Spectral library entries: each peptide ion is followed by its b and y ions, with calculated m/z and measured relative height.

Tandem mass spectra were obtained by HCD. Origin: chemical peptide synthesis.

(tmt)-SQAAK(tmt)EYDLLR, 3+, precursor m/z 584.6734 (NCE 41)
175.119 Th, 0.80 <y1>
288.203 Th, 0.11 <y2>
317.202 Th, 0.13 <b1>
401.287 Th, 0.57 <y3>
445.261 Th, 0.14 <b2>
472.800 Th, 0.12 <b5 2+>
516.298 Th, 0.18 <b3>
537.321 Th, 0.19 <b6 2+>
583.343 Th, 0.03 <y7 2+>
587.335 Th, 0.10 <b4>
618.853 Th, 0.09 <b7 2+>
676.367 Th, 1.00 <b8 2+>
679.377 Th, 0.11 <y5>
718.409 Th, 0.05 <y10 2+>
732.909 Th, 0.10 <b9 2+>
789.451 Th, 0.14 <b10 2+>
808.420 Th, 0.05 <y6>
1165.678 Th, 0.02 <y7>
1236.715 Th, 0.02 <y8>

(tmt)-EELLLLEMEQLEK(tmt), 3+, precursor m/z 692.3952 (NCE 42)
359.213 Th, 0.05 <b1>
376.276 Th, 0.52 <y1>
488.255 Th, 0.23 <b2>
505.318 Th, 0.65 <y2>
601.339 Th, 0.50 <b3>
618.402 Th, 0.36 <y3>
714.424 Th, 1.00 <b4>
746.461 Th, 0.11 <y4>
827.508 Th, 0.94 <b5>
875.504 Th, 0.08 <y5>
940.592 Th, 0.26 <b6>
1006.544 Th, 0.04 <y6>
1069.634 Th, 0.25 <b7>
1200.675 Th, 0.02 <b8>
1329.717 Th, 0.02 <b9>

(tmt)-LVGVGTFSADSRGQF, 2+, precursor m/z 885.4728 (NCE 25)
343.254 Th, 0.31 <b1>
442.323 Th, 0.35 <b2>
499.344 Th, 0.09 <b3>
594.299 Th, 1.00 <y5>
598.413 Th, 0.26 <b4>
655.434 Th, 0.06 <b5>
709.326 Th, 0.03 <y6>
710.393 Th, 0.18 <b12 2+>
714.349 Th, 0.02 <y14 2+>
738.904 Th, 0.02 <b13 2+>
756.482 Th, 0.05 <b6>
780.363 Th, 0.03 <y7>
802.933 Th, 0.19 <b14 2+>
867.396 Th, 0.07 <y8>
903.550 Th, 0.08 <b7>
990.582 Th, 0.04 <b8>
1014.464 Th, 0.05 <y9>
1061.619 Th, 0.02 <b9>
1115.512 Th, 0.03 <y10>
1172.533 Th, 0.17 <y11>
1176.646 Th, 0.58 <b10>
1263.678 Th, 0.02 <b11>
1271.601 Th, 0.03 <y12>
1328.623 Th, 0.18 <y13>
1427.691 Th, 0.12 <y14>

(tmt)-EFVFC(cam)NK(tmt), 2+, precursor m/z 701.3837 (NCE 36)
359.213 Th, 0.98 <b1>
376.276 Th, 0.33 <y1>
490.319 Th, 0.37 <y2>
506.281 Th, 0.95 <b2>
605.350 Th, 0.87 <b3>
650.349 Th, 0.59 <y3>
752.418 Th, 0.42 <b4>
797.418 Th, 1.00 <y4>
896.486 Th, 0.39 <y5>
912.449 Th, 0.21 <b5>
1026.492 Th, 0.19 <b6>
1043.555 Th, 0.61 <y6>

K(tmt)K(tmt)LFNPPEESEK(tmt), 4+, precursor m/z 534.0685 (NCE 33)
358.265 Th, 0.06 <b2 2+>
363.911 Th, 0.03 <b5 3+>
376.276 Th, 0.25 <y1>
396.262 Th, 0.03 <b6 3+>
414.807 Th, 0.11 <b3 2+>
428.613 Th, 0.02 <b7 3+>
474.248 Th, 0.02 <y6 2+>
488.341 Th, 0.17 <b4 2+>
505.318 Th, 0.09 <y2>
522.774 Th, 0.25 <y7 2+>
545.363 Th, 1.00 <b5 2+>
592.350 Th, 0.22 <y3>
593.889 Th, 0.03 <b6 2+>
706.937 Th, 0.07 <b8 2+>
721.393 Th, 0.10 <y4>
850.436 Th, 0.06 <y5>
947.488 Th, 0.08 <y6>

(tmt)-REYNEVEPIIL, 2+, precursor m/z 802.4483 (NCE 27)
245.186 Th, 0.18 <y2>
455.323 Th, 0.21 <y4>
461.235 Th, 0.04 <b5 2+>
510.769 Th, 0.05 <b6 2+>
515.314 Th, 0.01 <b2>
575.291 Th, 0.35 <b7 2+>
584.365 Th, 0.02 <y5>
623.817 Th, 0.39 <b8 2+>
680.359 Th, 1.00 <b9 2+>
736.901 Th, 0.84 <b10 2+>
921.463 Th, 0.02 <b5>
1020.531 Th, 0.04 <b6>
1149.574 Th, 0.18 <b7>
1359.711 Th, 0.08 <b9>

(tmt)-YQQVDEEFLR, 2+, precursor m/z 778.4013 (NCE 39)
175.119 Th, 0.91 <y1>
288.203 Th, 0.12 <y2>
393.234 Th, 0.51 <b1>
435.271 Th, 0.39 <y3>
521.292 Th, 0.41 <b2>
564.314 Th, 0.32 <y4>
649.351 Th, 0.47 <b3>
693.357 Th, 1.00 <y5>
748.419 Th, 0.28 <b4>
808.384 Th, 0.14 <y6>
863.446 Th, 0.67 <b5>
907.452 Th, 0.13 <y7>
992.489 Th, 0.28 <b6>
1035.510 Th, 0.11 <y8>
1121.531 Th, 0.45 <b7>
1163.569 Th, 0.21 <y9>
1268.600 Th, 0.17 <b8>

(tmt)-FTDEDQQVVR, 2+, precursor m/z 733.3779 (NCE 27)
175.119 Th, 0.39 <y1>
274.187 Th, 0.05 <y2>
373.256 Th, 0.04 <y3>
377.239 Th, 0.25 <b1>
478.286 Th, 0.09 <b2>
501.314 Th, 0.04 <y4>
593.313 Th, 0.56 <b3>
629.373 Th, 1.00 <y5>
722.356 Th, 0.13 <b4>
744.400 Th, 0.09 <y6>
837.383 Th, 0.66 <b5>
873.442 Th, 0.35 <y7>
965.441 Th, 0.07 <b6>
988.469 Th, 0.06 <y8>
1089.517 Th, 0.16 <y9>
1093.500 Th, 0.10 <b7>
1192.568 Th, 0.09 <b8>
1291.637 Th, 0.11 <b9>

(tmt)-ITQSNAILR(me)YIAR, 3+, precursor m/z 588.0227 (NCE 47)
175.119 Th, 1.00 <y1>
246.156 Th, 0.16 <y2>
343.254 Th, 0.46 <b1>
359.240 Th, 0.13 <y3>
403.256 Th, 0.02 <y6 2+>
444.302 Th, 0.38 <b2>
495.316 Th, 0.02 <y8 2+>
522.303 Th, 0.33 <y4>
572.361 Th, 0.32 <b3>
620.882 Th, 0.04 <b9 2+>
659.393 Th, 0.23 <b4>
702.414 Th, 0.02 <b10 2+>
710.407 Th, 0.04 <y12 2+>
758.956 Th, 0.01 <b11 2+>
773.435 Th, 0.31 <b5>
844.473 Th, 0.18 <b6>
957.557 Th, 0.04 <b7>
1070.641 Th, 0.02 <b8>
1403.821 Th, 0.04 <b10>

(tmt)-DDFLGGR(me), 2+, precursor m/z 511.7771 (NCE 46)
189.135 Th, 0.60 <y1>
246.156 Th, 0.05 <y2>
303.178 Th, 0.12 <y3>
345.197 Th, 0.21 <b1>
416.262 Th, 0.08 <y4>
460.224 Th, 1.00 <b2>
563.330 Th, 0.29 <y5>
607.292 Th, 0.32 <b3>
678.357 Th, 0.13 <y6>
720.377 Th, 0.05 <b4>
777.398 Th, 0.05 <b5>
834.419 Th, 0.02 <b6>